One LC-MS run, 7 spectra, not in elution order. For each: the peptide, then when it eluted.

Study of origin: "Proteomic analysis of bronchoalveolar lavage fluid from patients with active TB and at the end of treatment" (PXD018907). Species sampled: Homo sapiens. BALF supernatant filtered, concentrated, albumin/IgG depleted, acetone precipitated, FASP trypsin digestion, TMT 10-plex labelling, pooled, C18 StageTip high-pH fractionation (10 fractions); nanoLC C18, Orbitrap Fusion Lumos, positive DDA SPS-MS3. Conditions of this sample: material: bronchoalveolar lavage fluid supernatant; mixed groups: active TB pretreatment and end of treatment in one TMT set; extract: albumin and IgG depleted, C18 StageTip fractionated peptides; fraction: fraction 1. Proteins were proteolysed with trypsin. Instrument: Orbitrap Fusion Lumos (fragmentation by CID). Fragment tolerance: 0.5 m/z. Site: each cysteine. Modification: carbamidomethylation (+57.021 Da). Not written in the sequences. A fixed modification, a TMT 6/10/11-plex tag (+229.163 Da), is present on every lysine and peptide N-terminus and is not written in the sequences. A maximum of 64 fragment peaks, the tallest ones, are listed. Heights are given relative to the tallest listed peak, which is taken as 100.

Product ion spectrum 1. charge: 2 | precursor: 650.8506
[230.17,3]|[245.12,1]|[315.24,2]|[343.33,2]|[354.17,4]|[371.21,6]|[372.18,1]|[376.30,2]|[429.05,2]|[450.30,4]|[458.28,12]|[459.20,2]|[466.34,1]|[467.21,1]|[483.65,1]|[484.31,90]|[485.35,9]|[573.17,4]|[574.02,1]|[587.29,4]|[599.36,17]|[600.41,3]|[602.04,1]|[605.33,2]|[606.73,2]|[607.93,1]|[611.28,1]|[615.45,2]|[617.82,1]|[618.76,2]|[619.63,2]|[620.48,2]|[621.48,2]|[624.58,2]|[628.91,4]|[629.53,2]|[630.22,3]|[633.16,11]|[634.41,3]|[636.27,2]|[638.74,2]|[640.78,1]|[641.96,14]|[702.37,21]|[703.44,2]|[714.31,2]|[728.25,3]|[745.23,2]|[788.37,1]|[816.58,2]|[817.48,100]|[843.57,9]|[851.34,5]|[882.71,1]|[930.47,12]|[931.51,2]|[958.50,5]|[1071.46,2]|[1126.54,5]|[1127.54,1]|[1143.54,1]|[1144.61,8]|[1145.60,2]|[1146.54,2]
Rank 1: IDEDDIPVR
Estimated confidence: 99%
Identified fragments:
[230.17,3] ?|[245.12,1] ?|[315.24,2] ?|[343.33,2] b1|[354.17,4] y3-NH3|[371.21,6] y3|[372.18,1] y3 M+1|[376.30,2] ?|[429.05,2] ?|[450.30,4] ?|[458.28,12] b2|[459.20,2] b2 M+1|[466.34,1] ?|[467.21,1] ?|[483.65,1] ?|[484.31,90] y4|[485.35,9] y4 M+1|[573.17,4] ?|[574.02,1] ?|[587.29,4] b3|[599.36,17] y5|[600.41,3] y5 M+1|[602.04,1] ?|[605.33,2] ?|[606.73,2] ?|[607.93,1] ?|[611.28,1] ?|[615.45,2] ?|[617.82,1] ?|[618.76,2] ?|[619.63,2] ?|[620.48,2] ?|[621.48,2] ?|[624.58,2] ?|[628.91,4] ?|[629.53,2] ?|[630.22,3] ?|[633.16,11] ?|[634.41,3] ?|[636.27,2] ?|[638.74,2] ?|[640.78,1] ?|[641.96,14] precursor-H2O^2+|[702.37,21] b4|[703.44,2] b4 M+1|[714.31,2] y6|[728.25,3] ?|[745.23,2] ?|[788.37,1] ?|[816.58,2] ?|[817.48,100] b5|[843.57,9] y7|[851.34,5] ?|[882.71,1] ?|[930.47,12] b6|[931.51,2] b6 M+1|[958.50,5] y8|[1071.46,2] ?|[1126.54,5] b8|[1127.54,1] b8 M+1|[1143.54,1] ?|[1144.61,8] ?|[1145.60,2] ?|[1146.54,2] ?
tR = 64.3 min

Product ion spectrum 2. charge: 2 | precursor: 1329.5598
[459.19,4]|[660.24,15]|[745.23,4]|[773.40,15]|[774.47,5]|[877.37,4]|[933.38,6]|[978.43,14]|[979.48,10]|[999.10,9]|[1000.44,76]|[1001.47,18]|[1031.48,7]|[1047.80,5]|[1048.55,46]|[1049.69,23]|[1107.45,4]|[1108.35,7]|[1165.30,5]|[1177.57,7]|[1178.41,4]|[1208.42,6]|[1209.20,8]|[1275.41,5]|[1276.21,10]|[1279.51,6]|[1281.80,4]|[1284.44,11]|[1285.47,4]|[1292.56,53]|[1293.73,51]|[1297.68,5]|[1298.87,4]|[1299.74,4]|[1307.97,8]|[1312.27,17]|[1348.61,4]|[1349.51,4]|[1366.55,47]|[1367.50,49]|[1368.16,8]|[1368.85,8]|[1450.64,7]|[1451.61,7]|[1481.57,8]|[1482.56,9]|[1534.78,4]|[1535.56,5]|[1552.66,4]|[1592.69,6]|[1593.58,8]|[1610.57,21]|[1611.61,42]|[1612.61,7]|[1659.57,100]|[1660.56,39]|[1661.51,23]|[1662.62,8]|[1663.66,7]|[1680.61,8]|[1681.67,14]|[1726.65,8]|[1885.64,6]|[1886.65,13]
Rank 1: TQSNICDEDSATETCYTYDR
Estimated confidence: 99%
Identified fragments:
[459.19,4] b2|[660.24,15] b4|[745.23,4] ?|[773.40,15] b5|[774.47,5] b5 M+1|[877.37,4] y6|[933.38,6] b6|[978.43,14] y7|[979.48,10] y7 M+1|[999.10,9] ?|[1000.44,76] ?|[1001.47,18] ?|[1031.48,7] b7-NH3|[1047.80,5] ?|[1048.55,46] b7|[1049.69,23] b7 M+1|[1107.45,4] y8|[1108.35,7] ?|[1165.30,5] ?|[1177.57,7] b8|[1178.41,4] b8 M+1|[1208.42,6] y9|[1209.20,8] ?|[1275.41,5] b9-NH3|[1276.21,10] ?|[1279.51,6] y10|[1281.80,4] ?|[1284.44,11] ?|[1285.47,4] ?|[1292.56,53] b9|[1293.73,51] b9 M+1|[1297.68,5] ?|[1298.87,4] ?|[1299.74,4] ?|[1307.97,8] ?|[1312.27,17] ?|[1348.61,4] y11-H2O|[1349.51,4] y11-NH3|[1366.55,47] y11|[1367.50,49] y11 M+1|[1368.16,8] ?|[1368.85,8] ?|[1450.64,7] b11|[1451.61,7] b11 M+1|[1481.57,8] y12|[1482.56,9] ?|[1534.78,4] b12-NH3|[1535.56,5] ?|[1552.66,4] ?|[1592.69,6] y13-H2O|[1593.58,8] y13-NH3|[1610.57,21] y13|[1611.61,42] ?|[1612.61,7] ?|[1659.57,100] ?|[1660.56,39] ?|[1661.51,23] ?|[1662.62,8] ?|[1663.66,7] ?|[1680.61,8] b13|[1681.67,14] ?|[1726.65,8] ?|[1885.64,6] y15|[1886.65,13] ?
tR = 55.9 min

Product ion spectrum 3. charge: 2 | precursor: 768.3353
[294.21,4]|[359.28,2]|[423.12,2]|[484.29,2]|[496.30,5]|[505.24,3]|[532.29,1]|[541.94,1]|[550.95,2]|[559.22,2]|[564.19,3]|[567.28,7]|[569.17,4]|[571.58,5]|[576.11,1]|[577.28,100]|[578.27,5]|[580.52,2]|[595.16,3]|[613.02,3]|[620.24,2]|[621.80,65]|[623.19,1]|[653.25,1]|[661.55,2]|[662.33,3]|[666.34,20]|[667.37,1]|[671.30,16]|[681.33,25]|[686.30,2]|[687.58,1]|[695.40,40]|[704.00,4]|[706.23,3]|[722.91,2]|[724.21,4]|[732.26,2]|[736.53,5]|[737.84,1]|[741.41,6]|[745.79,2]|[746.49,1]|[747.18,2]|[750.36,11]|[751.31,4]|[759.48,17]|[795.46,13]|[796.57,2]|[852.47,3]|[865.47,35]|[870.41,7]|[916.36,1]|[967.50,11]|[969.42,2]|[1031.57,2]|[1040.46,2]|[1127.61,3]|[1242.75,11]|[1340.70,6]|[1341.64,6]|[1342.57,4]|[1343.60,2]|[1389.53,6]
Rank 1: EHAVEGDCDFQ
Estimated confidence: 99%
Identified fragments:
[294.21,4] y2|[359.28,2] ?|[423.12,2] ?|[484.29,2] ?|[496.30,5] b2|[505.24,3] ?|[532.29,1] ?|[541.94,1] ?|[550.95,2] ?|[559.22,2] ?|[564.19,3] ?|[567.28,7] b3|[569.17,4] y4|[571.58,5] ?|[576.11,1] ?|[577.28,100] ?|[578.27,5] ?|[580.52,2] ?|[595.16,3] ?|[613.02,3] ?|[620.24,2] ?|[621.80,65] b9^2+|[623.19,1] ?|[653.25,1] ?|[661.55,2] ?|[662.33,3] ?|[666.34,20] b4|[667.37,1] b4 M+1|[671.30,16] ?|[681.33,25] ?|[686.30,2] ?|[687.58,1] ?|[695.40,40] b10^2+|[704.00,4] ?|[706.23,3] ?|[722.91,2] ?|[724.21,4] y6-NH3|[732.26,2] ?|[736.53,5] ?|[737.84,1] ?|[741.41,6] y6|[745.79,2] ?|[746.49,1] ?|[747.18,2] ?|[750.36,11] ?|[751.31,4] ?|[759.48,17] precursor-H2O^2+|[795.46,13] b5|[796.57,2] b5 M+1|[852.47,3] b6|[865.47,35] ?|[870.41,7] y7|[916.36,1] ?|[967.50,11] b7|[969.42,2] y8|[1031.57,2] ?|[1040.46,2] ?|[1127.61,3] b8|[1242.75,11] b9|[1340.70,6] ?|[1341.64,6] ?|[1342.57,4] ?|[1343.60,2] ?|[1389.53,6] b10
tR = 45.1 min

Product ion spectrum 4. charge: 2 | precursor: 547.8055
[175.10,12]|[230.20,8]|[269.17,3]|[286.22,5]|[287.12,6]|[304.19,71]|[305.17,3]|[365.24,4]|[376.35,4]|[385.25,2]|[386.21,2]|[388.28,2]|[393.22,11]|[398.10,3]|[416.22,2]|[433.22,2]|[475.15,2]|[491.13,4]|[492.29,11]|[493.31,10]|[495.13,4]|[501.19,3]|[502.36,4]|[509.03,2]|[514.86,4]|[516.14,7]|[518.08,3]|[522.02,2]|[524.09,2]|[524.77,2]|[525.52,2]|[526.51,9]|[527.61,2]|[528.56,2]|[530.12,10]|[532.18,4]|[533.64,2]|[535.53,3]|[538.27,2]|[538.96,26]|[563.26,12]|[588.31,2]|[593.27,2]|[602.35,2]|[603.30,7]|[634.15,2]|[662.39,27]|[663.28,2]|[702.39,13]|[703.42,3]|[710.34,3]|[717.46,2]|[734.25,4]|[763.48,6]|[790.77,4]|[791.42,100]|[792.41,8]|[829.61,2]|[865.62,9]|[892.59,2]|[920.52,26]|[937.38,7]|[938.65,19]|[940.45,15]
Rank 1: YVAVEER
Estimated confidence: 99%
Identified fragments:
[175.10,12] y1|[230.20,8] ?|[269.17,3] ?|[286.22,5] y2-H2O|[287.12,6] y2-NH3|[304.19,71] y2|[305.17,3] ?|[365.24,4] a1|[376.35,4] ?|[385.25,2] ?|[386.21,2] ?|[388.28,2] ?|[393.22,11] b1|[398.10,3] ?|[416.22,2] ?|[433.22,2] y3|[475.15,2] ?|[491.13,4] ?|[492.29,11] b2|[493.31,10] ?|[495.13,4] ?|[501.19,3] ?|[502.36,4] ?|[509.03,2] ?|[514.86,4] ?|[516.14,7] ?|[518.08,3] ?|[522.02,2] ?|[524.09,2] ?|[524.77,2] ?|[525.52,2] ?|[526.51,9] ?|[527.61,2] ?|[528.56,2] ?|[530.12,10] ?|[532.18,4] y4|[533.64,2] ?|[535.53,3] ?|[538.27,2] ?|[538.96,26] precursor-H2O^2+|[563.26,12] b3|[588.31,2] ?|[593.27,2] ?|[602.35,2] ?|[603.30,7] y5|[634.15,2] ?|[662.39,27] b4|[663.28,2] b4 M+1|[702.39,13] y6|[703.42,3] y6 M+1|[710.34,3] ?|[717.46,2] ?|[734.25,4] ?|[763.48,6] a5|[790.77,4] ?|[791.42,100] b5|[792.41,8] b5 M+1|[829.61,2] ?|[865.62,9] ?|[892.59,2] ?|[920.52,26] b6|[937.38,7] ?|[938.65,19] ?|[940.45,15] ?
tR = 44.8 min

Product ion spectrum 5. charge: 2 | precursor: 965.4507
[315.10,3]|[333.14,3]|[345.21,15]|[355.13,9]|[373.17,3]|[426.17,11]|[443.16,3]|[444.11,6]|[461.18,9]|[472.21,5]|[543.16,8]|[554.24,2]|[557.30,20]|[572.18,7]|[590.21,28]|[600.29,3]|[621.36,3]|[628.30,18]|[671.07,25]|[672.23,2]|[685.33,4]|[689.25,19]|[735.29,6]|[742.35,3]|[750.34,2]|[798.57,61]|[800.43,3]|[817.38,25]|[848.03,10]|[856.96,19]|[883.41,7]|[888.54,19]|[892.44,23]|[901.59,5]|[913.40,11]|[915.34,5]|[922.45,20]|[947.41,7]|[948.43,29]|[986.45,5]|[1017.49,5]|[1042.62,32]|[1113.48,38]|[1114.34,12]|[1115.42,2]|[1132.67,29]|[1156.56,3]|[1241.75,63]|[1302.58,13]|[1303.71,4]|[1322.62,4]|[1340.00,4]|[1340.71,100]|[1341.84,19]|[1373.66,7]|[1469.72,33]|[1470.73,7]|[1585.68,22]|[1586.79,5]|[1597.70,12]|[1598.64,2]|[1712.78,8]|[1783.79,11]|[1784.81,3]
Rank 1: DPDAGIDEAQVEQDAQ
Estimated confidence: 99%
Identified fragments:
[315.10,3] y3-H2O|[333.14,3] y3|[345.21,15] b1|[355.13,9] ?|[373.17,3] ?|[426.17,11] ?|[443.16,3] y4-H2O|[444.11,6] y4-NH3|[461.18,9] y4|[472.21,5] ?|[543.16,8] ?|[554.24,2] ?|[557.30,20] b3|[572.18,7] y5-H2O|[590.21,28] y5|[600.29,3] a4|[621.36,3] ?|[628.30,18] b4|[671.07,25] ?|[672.23,2] ?|[685.33,4] b5|[689.25,19] y6|[735.29,6] ?|[742.35,3] ?|[750.34,2] ?|[798.57,61] b6|[800.43,3] y7-NH3|[817.38,25] y7|[848.03,10] ?|[856.96,19] ?|[883.41,7] ?|[888.54,19] y8|[892.44,23] ?|[901.59,5] ?|[913.40,11] b7|[915.34,5] ?|[922.45,20] ?|[947.41,7] ?|[948.43,29] ?|[986.45,5] ?|[1017.49,5] y9|[1042.62,32] b8|[1113.48,38] b9|[1114.34,12] b9 M+1|[1115.42,2] ?|[1132.67,29] y10|[1156.56,3] ?|[1241.75,63] b10|[1302.58,13] y12|[1303.71,4] y12 M+1|[1322.62,4] b11-H2O|[1340.00,4] ?|[1340.71,100] b11|[1341.84,19] b11 M+1|[1373.66,7] y13|[1469.72,33] b12|[1470.73,7] ?|[1585.68,22] y15|[1586.79,5] y15 M+1|[1597.70,12] b13|[1598.64,2] b13 M+1|[1712.78,8] b14|[1783.79,11] b15|[1784.81,3] b15 M+1
tR = 68.7 min

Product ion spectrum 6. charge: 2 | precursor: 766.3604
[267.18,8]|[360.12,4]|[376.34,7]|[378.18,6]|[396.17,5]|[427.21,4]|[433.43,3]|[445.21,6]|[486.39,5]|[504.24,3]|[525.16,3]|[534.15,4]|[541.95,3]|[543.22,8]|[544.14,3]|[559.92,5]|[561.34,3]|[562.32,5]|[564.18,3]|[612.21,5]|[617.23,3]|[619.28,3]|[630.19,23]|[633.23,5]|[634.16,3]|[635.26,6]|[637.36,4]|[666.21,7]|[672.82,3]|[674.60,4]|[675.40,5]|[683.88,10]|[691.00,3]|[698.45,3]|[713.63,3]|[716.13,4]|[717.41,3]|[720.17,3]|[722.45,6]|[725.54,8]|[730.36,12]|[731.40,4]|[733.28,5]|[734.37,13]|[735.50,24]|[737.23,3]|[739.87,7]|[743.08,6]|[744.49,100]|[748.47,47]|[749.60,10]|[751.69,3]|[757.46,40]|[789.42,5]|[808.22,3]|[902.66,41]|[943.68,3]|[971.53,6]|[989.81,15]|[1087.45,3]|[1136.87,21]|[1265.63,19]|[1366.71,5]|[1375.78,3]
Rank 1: TSQENISFETM(ox)
Estimated confidence: 99%
Identified fragments:
[267.18,8] y2|[360.12,4] ?|[376.34,7] ?|[378.18,6] y3-H2O|[396.17,5] y3|[427.21,4] ?|[433.43,3] ?|[445.21,6] ?|[486.39,5] ?|[504.24,3] ?|[525.16,3] y4-H2O|[534.15,4] ?|[541.95,3] ?|[543.22,8] y4|[544.14,3] y4 M+1|[559.92,5] ?|[561.34,3] ?|[562.32,5] ?|[564.18,3] ?|[612.21,5] y5-H2O|[617.23,3] ?|[619.28,3] ?|[630.19,23] y5|[633.23,5] ?|[634.16,3] ?|[635.26,6] ?|[637.36,4] ?|[666.21,7] ?|[672.82,3] ?|[674.60,4] ?|[675.40,5] b4|[683.88,10] ?|[691.00,3] ?|[698.45,3] ?|[713.63,3] ?|[716.13,4] ?|[717.41,3] ?|[720.17,3] ?|[722.45,6] ?|[725.54,8] ?|[730.36,12] ?|[731.40,4] ?|[733.28,5] ?|[734.37,13] ?|[735.50,24] ?|[737.23,3] ?|[739.87,7] ?|[743.08,6] ?|[744.49,100] ?|[748.47,47] ?|[749.60,10] ?|[751.69,3] ?|[757.46,40] precursor-H2O^2+|[789.42,5] b5|[808.22,3] ?|[902.66,41] b6|[943.68,3] ?|[971.53,6] b7-H2O|[989.81,15] b7|[1087.45,3] ?|[1136.87,21] b8|[1265.63,19] b9|[1366.71,5] b10|[1375.78,3] ?
tR = 66.5 min

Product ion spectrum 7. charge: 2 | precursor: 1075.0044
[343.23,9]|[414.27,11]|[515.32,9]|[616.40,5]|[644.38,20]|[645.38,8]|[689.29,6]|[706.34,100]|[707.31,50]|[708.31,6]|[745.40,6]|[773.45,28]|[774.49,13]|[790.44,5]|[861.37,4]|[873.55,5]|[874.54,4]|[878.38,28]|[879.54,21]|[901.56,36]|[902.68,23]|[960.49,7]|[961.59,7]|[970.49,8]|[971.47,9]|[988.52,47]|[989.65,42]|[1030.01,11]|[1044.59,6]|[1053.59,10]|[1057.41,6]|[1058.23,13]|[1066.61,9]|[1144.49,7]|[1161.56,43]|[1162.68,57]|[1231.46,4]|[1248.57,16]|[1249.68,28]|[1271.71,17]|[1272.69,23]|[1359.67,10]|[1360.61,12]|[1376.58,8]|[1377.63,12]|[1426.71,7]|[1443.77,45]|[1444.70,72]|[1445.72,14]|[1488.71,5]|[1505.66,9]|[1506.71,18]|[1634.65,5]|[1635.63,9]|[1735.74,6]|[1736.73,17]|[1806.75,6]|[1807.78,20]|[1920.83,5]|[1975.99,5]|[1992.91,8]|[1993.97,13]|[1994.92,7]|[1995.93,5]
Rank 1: LATEEQSPGEGDGNCVTR
Estimated confidence: 99%
Identified fragments:
[343.23,9] b1|[414.27,11] b2|[515.32,9] b3|[616.40,5] a4|[644.38,20] b4|[645.38,8] b4 M+1|[689.29,6] y6-NH3|[706.34,100] y6|[707.31,50] y6 M+1|[708.31,6] ?|[745.40,6] a5|[773.45,28] b5|[774.49,13] b5 M+1|[790.44,5] ?|[861.37,4] y8-NH3|[873.55,5] a6|[874.54,4] ?|[878.38,28] y8|[879.54,21] ?|[901.56,36] b6|[902.68,23] b6 M+1|[960.49,7] a7|[961.59,7] ?|[970.49,8] b7-H2O|[971.47,9] b7-NH3|[988.52,47] b7|[989.65,42] ?|[1030.01,11] ?|[1044.59,6] ?|[1053.59,10] ?|[1057.41,6] ?|[1058.23,13] ?|[1066.61,9] ?|[1144.49,7] y11-NH3|[1161.56,43] y11|[1162.68,57] ?|[1231.46,4] y12-NH3|[1248.57,16] y12|[1249.68,28] ?|[1271.71,17] b10|[1272.69,23] ?|[1359.67,10] y13-NH3|[1360.61,12] ?|[1376.58,8] y13|[1377.63,12] ?|[1426.71,7] b12-NH3|[1443.77,45] b12|[1444.70,72] ?|[1445.72,14] ?|[1488.71,5] y14-NH3|[1505.66,9] y14|[1506.71,18] ?|[1634.65,5] y15|[1635.63,9] ?|[1735.74,6] y16|[1736.73,17] ?|[1806.75,6] y17|[1807.78,20] ?|[1920.83,5] ?|[1975.99,5] ?|[1992.91,8] ?|[1993.97,13] ?|[1994.92,7] ?|[1995.93,5] ?
tR = 48.7 min